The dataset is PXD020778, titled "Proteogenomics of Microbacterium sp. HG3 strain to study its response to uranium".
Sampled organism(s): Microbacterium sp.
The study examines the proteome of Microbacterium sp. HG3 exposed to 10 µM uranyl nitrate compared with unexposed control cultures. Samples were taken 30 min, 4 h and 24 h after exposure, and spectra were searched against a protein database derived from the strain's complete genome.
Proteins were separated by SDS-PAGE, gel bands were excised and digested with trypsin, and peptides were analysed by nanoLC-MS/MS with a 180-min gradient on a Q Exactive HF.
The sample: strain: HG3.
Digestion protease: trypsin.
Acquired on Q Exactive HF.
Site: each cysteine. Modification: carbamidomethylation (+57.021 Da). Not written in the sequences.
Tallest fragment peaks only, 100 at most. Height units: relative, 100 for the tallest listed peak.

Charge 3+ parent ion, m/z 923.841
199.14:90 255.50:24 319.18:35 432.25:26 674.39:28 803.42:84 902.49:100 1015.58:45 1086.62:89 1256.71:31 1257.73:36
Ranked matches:
1. VVMTALGLADGDEKLAVALVEEIISGR	0.90
Chemical formula: C121H209N31O40S
Theoretical neutral mass: 2768.4994 Da
Matched intensity: 90%
Stretches of unproven order: M3-L15, A16-V17, E22-I23, S25-R27
Marked peaks:
199.14 → b2+
319.18 → y3+
432.25 → y4+
674.39 → y6+
803.42 → y7+
902.49 → y8+
1015.58 → y9+
1086.62 → y10+
1256.71 → y12+